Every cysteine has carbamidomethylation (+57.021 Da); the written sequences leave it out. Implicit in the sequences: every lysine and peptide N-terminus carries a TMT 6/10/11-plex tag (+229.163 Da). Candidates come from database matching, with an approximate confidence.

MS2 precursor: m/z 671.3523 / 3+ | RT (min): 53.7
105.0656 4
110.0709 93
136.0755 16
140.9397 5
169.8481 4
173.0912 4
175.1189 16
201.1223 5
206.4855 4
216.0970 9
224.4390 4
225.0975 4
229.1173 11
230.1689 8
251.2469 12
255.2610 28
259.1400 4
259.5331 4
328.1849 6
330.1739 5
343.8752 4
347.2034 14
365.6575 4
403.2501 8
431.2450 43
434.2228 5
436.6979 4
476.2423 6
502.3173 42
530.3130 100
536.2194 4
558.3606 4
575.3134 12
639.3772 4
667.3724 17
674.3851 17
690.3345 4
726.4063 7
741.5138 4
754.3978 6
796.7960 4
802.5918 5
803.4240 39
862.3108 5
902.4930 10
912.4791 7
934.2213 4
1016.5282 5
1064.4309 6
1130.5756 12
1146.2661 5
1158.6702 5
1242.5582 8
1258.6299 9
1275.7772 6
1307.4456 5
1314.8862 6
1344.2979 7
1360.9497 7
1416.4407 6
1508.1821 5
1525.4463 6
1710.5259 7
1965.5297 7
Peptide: SNVHSQNNVEVVEATR [almost certain]
Modifications: only the fixed ones
Elemental formula: C80[13C]4H139N26[15N]O30
Monoisotopic mass: 2011.0286 Da
Precursor error: +3.2 ppm
Cleavages seen: 13 of 15
Order not fixed by the main ion series: S1-N2, A14-T15
Annotation:
105.0656 4 unknown
110.0709 93 immonium H
136.0755 16 unknown
140.9397 5 unknown
169.8481 4 unknown
173.0912 4 internal AT
175.1189 16 y1
201.1223 5 internal VE-28
206.4855 4 unknown
216.0970 9 internal SQ
224.4390 4 unknown
225.0975 4 internal HS
229.1173 11 internal VE
230.1689 8 tag ion
251.2469 12 unknown
255.2610 28 unknown
259.1400 4 y2-17
259.5331 4 unknown
328.1849 6 internal VEV
330.1739 5 y3-17
343.8752 4 unknown
347.2034 14 y3
365.6575 4 unknown
403.2501 8 a2
431.2450 43 b2
434.2228 5 unknown
436.6979 4 unknown
476.2423 6 y4
502.3173 42 a3
530.3130 100 b3
536.2194 4 unknown
558.3606 4 unknown
575.3134 12 y5
639.3772 4 a4
667.3724 17 b4
674.3851 17 y6
690.3345 4 unknown
726.4063 7 a5
741.5138 4 unknown
754.3978 6 b5
796.7960 4 unknown
802.5918 5 unknown
803.4240 39 y7
862.3108 5 unknown
902.4930 10 y8
912.4791 7 unknown
934.2213 4 unknown
1016.5282 5 y9
1064.4309 6 unknown
1130.5756 12 y10
1146.2661 5 unknown
1158.6702 5 unknown
1242.5582 8 unknown
1258.6299 9 y11
1275.7772 6 unknown
1307.4456 5 unknown
1314.8862 6 unknown
1344.2979 7 unknown
1360.9497 7 unknown
1416.4407 6 unknown
1508.1821 5 unknown
1525.4463 6 unknown
1710.5259 7 unknown
1965.5297 7 unknown

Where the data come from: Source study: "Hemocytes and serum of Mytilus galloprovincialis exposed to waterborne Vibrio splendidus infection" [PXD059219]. The sample was prepared from Mytilus galloprovincialis. The sample: run type: fraction series; material: hemocytes; tmt mix: 5 control and 5 Vibrio splendidus infected pools; fraction: high pH fraction 5. The protease used was trypsin. The peptides were measured on LTQ Orbitrap Elite.